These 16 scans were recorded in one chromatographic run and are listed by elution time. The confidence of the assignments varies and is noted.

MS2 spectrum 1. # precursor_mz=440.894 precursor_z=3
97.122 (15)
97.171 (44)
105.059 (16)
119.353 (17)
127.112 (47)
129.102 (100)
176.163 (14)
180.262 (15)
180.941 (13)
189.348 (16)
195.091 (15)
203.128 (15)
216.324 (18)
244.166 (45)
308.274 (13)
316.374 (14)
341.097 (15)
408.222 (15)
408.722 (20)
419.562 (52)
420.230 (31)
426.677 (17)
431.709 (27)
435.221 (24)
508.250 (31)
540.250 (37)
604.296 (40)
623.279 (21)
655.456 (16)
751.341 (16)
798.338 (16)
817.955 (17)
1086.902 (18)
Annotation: none made
Proposed peptide: no reliable match

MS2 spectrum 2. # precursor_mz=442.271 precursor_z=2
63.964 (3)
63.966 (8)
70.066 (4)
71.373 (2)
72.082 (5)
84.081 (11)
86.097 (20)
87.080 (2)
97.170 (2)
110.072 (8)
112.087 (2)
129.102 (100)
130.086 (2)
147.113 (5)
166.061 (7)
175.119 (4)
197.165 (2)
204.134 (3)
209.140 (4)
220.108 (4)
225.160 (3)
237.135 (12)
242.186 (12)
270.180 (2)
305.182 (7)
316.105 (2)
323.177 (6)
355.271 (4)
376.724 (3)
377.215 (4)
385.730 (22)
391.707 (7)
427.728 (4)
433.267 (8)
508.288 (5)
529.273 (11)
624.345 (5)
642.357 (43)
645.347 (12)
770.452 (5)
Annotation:
- 84.081: imm K-NH3
- 86.097: imm L/I
- 110.072: imm H
- 129.102: y1-H2O
- 130.086: y1-NH3
- 147.113: y1
- 204.134: y2
- 225.160: b2-NH3
- 242.186: b2
- 305.182: y3
- 355.271: b3
- 376.724: y7-H2O++
- 377.215: y7-NH3++
- 385.730: y7++
- 433.267: parent-H2O++
- 529.273: y5
- 624.345: y6-H2O
- 642.357: y6
- 770.452: y7
Proposed peptide: LKLSHTGK
Confidence in the match: 0.95

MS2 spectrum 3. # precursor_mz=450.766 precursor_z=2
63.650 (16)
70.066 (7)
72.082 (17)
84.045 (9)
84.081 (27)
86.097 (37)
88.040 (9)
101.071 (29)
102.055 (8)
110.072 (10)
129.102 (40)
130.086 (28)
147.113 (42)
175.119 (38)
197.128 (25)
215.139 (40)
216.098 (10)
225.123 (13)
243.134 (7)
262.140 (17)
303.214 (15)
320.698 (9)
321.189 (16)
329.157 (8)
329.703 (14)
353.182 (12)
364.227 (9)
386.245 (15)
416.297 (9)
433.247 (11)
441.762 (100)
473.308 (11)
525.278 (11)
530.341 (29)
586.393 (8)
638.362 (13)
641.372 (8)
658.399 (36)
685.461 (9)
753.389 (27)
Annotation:
- 84.045: imm E-H2O
- 84.081: imm K-NH3
- 86.097: imm L/I
- 101.071: imm Q
- 102.055: a1
- 175.119: y1
- 215.139: a2
- 225.123: b2-H2O
- 243.134: b2
- 303.214: y2
- 321.189: y5-NH3++
- 329.703: y5++
- 353.182: b3-H2O
- 386.245: y6++
- 416.297: y3
- 441.762: parent-H2O++
- 530.341: y4
- 641.372: y5-NH3
- 658.399: y5
Proposed peptide: ELQNLKR
Confidence in the match: 0.98

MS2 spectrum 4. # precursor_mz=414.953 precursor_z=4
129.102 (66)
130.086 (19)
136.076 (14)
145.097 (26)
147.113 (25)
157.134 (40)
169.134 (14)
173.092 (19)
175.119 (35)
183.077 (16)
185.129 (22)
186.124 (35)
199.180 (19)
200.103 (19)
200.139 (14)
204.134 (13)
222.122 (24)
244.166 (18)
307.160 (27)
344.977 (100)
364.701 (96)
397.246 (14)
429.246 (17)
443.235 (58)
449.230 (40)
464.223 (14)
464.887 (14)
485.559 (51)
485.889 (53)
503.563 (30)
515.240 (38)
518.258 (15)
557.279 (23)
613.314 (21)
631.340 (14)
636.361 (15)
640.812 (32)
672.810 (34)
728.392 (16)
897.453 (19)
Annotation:
- 136.076: imm Y
- 157.134: a2
- 175.119: y1
- 185.129: b2
- 222.122: y4++
- 443.235: y4
- 449.230: y8++
- 515.240: y13+++
- 557.279: y5
- 640.812: y11-CH4SO++
- 672.810: y11++
- 897.453: y8
Proposed peptide: LAQM(ox)YHPDKNPNGR
Confidence in the match: 0.95

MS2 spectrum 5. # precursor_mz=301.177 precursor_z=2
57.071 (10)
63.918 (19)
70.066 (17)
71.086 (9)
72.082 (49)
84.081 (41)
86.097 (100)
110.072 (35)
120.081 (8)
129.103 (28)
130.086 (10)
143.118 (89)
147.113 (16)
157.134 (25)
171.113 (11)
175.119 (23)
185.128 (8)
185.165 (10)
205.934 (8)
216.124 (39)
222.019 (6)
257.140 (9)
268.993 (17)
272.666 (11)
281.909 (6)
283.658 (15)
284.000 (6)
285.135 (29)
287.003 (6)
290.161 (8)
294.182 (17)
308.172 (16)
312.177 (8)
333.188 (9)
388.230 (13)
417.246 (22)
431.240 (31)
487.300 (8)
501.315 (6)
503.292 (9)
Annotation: none made
Proposed peptide: not identified

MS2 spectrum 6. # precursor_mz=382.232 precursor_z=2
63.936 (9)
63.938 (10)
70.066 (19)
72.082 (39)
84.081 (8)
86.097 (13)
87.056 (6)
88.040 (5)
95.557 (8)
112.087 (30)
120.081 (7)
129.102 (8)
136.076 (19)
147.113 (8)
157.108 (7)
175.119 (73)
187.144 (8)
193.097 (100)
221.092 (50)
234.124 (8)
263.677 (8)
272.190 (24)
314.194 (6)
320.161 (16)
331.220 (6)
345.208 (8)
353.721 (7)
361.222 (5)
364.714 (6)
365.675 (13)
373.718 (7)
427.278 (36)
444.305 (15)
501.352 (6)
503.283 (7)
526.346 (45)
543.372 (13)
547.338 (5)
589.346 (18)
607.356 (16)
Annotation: none made
Proposed peptide: no confident match

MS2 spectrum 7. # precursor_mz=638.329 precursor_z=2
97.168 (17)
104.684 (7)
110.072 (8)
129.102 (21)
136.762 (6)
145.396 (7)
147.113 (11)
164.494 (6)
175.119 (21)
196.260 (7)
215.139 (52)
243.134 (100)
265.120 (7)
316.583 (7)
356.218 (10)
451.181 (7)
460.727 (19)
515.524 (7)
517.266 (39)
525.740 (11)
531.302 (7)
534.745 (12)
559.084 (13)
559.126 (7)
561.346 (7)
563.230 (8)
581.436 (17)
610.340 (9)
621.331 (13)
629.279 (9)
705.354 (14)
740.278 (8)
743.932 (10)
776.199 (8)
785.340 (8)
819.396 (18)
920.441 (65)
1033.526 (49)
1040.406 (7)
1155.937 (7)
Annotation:
- 175.119: y1
- 215.139: a2
- 243.134: b2
- 356.218: b3
- 460.727: y8++
- 517.266: y9++
- 705.354: y6
- 819.396: y7
- 920.441: y8
- 1033.526: y9
Proposed peptide: IEITNGDETKR
Confidence in the match: 0.85

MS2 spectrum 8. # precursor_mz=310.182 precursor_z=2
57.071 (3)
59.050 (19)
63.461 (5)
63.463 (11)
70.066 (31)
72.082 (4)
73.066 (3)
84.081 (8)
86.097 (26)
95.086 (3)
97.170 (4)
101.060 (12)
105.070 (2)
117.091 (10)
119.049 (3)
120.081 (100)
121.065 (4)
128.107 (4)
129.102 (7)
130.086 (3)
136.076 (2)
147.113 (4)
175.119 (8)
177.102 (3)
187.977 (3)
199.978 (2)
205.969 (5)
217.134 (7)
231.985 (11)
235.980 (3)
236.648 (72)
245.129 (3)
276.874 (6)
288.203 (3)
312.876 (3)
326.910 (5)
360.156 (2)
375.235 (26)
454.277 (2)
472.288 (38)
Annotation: none made
Proposed peptide: unassigned

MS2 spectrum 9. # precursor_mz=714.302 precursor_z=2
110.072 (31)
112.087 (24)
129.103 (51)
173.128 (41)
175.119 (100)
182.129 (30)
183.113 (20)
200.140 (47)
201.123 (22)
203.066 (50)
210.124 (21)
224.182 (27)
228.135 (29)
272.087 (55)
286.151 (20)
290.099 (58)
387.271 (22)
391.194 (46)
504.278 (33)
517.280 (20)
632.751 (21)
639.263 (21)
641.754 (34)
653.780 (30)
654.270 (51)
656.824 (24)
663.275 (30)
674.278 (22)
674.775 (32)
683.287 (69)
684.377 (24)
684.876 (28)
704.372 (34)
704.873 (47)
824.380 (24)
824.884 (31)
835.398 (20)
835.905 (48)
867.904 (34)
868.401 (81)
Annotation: none made
Proposed peptide: unknown

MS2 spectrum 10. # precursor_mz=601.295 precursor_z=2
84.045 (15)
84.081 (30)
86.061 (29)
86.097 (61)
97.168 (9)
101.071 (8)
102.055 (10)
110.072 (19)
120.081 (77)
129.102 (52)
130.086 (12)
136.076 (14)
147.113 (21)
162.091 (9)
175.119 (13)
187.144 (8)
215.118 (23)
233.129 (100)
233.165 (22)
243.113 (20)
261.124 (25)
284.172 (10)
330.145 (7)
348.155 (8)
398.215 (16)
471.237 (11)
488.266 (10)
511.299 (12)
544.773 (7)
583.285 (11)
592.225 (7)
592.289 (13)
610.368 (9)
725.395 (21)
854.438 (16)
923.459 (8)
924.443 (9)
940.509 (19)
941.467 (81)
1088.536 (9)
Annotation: none made
Proposed peptide: unassigned

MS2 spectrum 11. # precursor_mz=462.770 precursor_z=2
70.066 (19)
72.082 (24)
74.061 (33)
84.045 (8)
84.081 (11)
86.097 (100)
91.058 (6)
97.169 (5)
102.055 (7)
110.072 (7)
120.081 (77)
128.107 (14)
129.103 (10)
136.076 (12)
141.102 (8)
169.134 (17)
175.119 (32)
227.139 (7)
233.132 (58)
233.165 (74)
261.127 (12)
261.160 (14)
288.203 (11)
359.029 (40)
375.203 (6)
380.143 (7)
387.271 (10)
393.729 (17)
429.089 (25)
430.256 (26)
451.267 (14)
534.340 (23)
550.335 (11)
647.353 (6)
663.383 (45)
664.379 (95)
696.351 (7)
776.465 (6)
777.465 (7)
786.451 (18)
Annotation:
- 72.082: imm V
- 86.097: imm L/I
- 120.081: imm F
- 136.076: imm Y
- 175.119: y1
- 233.165: a2
- 261.160: b2
- 375.203: b3
- 451.267: y3
- 550.335: y4
- 647.353: y5-NH3
- 664.379: y5
- 777.465: y6
Proposed peptide: FINVLYR
Confidence in the match: 0.90
Likely interfering peptide: M(ox)IEFVIR (2+), giving b2 261.127, y2 288.203, y3 387.271, y4 534.340, y5 663.383, y6 776.465

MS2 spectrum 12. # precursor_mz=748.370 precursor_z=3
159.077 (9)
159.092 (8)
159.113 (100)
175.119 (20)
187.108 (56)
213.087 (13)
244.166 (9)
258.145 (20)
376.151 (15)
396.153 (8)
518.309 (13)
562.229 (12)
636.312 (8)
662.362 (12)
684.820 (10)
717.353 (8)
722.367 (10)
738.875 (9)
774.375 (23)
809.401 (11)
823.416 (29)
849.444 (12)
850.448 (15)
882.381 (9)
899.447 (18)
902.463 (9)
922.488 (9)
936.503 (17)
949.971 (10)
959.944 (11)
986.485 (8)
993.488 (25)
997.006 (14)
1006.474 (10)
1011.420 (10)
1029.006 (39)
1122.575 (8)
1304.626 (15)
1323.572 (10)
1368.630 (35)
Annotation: none made
Proposed peptide: none found

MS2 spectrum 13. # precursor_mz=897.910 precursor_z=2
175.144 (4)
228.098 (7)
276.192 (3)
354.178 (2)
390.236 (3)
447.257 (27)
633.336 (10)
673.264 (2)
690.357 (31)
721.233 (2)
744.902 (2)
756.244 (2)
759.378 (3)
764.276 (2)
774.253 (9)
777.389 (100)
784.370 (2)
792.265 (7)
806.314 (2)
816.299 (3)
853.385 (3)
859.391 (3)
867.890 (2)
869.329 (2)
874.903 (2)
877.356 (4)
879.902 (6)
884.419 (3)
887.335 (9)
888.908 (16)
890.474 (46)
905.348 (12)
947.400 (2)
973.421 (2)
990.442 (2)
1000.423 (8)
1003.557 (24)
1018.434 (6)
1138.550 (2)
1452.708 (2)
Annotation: none made
Proposed peptide: no confident match

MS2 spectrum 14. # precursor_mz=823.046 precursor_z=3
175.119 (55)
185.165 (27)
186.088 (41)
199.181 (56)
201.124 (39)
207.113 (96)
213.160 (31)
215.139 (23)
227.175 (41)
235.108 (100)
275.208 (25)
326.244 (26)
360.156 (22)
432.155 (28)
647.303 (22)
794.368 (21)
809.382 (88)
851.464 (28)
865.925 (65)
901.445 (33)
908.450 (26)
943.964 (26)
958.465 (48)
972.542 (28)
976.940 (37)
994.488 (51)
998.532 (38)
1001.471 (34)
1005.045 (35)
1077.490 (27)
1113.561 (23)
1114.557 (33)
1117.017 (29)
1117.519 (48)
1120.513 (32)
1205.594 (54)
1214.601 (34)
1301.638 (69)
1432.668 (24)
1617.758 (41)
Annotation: none made
Proposed peptide: unassigned

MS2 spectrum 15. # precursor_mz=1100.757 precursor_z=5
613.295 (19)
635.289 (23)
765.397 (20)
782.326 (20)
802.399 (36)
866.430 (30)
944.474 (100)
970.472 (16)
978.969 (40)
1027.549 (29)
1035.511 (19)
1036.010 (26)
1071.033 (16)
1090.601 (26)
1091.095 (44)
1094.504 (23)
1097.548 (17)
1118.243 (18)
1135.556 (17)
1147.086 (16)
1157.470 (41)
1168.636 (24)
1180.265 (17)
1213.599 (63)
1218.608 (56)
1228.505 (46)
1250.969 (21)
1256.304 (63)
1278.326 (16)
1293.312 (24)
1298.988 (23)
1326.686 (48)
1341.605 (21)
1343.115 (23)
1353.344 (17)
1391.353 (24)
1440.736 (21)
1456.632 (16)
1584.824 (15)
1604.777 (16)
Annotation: none made
Proposed peptide: no confident match

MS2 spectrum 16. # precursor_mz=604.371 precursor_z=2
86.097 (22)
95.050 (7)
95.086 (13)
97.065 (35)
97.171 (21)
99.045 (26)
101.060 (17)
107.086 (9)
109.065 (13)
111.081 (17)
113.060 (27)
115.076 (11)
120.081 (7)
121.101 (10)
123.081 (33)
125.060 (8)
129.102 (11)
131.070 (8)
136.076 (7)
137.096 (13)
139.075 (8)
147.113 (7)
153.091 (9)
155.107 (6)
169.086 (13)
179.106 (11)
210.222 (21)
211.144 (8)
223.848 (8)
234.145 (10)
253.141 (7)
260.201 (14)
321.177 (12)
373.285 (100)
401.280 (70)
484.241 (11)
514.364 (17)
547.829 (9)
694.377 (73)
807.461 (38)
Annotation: none made
Proposed peptide: not identified

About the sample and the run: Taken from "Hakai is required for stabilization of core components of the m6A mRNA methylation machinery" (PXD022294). The sample was obtained from Drosophila melanogaster. Experimental condition: strain: S2R+; material: cells; genotype: control knockdown (lacZ dsRNA). The peptides come from proteins digested with trypsin. The instrument in this experiment was Q Exactive Plus; ions were fragmented by HCD.